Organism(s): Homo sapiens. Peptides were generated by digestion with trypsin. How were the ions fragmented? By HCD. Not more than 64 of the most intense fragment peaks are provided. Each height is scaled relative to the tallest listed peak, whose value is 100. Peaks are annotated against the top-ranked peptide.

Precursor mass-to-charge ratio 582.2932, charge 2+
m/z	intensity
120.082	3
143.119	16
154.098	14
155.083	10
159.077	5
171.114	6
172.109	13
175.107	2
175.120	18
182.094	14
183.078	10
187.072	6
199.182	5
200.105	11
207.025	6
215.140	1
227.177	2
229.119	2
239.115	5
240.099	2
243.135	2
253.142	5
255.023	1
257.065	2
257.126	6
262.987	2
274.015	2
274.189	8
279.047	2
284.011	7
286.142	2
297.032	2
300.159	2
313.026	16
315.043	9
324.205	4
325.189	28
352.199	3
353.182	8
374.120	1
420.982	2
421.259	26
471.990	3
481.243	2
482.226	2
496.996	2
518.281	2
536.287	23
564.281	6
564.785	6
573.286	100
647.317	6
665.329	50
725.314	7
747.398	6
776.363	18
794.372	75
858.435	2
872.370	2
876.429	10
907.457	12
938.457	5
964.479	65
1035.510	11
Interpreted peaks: 175.12 (y1), 274.19 (y2), 421.26 (y3), 536.29 (y4), 665.33 (y5), 794.37 (y6), 907.46 (y7), 964.48 (y8), 1035.51 (y9), 200.11 (b2), 257.13 (b3), 647.32 (y5-H2O), 776.36 (y6-H2O), 182.09 (b2-H2O), 183.08 (b2-NH3), 239.12 (b3-H2O), 240.10 (b3-NH3), 352.20 (b4-H2O), 353.18 (b4-NH3), 481.24 (b5-H2O), 482.23 (b5-NH3), 725.31 (b7-H2O), 172.11 (a2), 573.29 (parent-H2O^2), 143.12 (internal GL-CO), 171.11 (internal GL), 215.14 (internal LE-CO), 243.14 (internal LE), 300.16 (internal GLE), 374.12 (internal EED), 120.08 (F immonium)
First choice: QAGLEEDFVR
Reliability: confident, 99%
Competing matches: n/a
Elemental formula: C50H78N14O18
Theoretical neutral mass: 1162.5619 Da
Backbone bonds with an ion: 9 of 9
Source protein: Protein FAM161B (FAM161B, Q96MY7)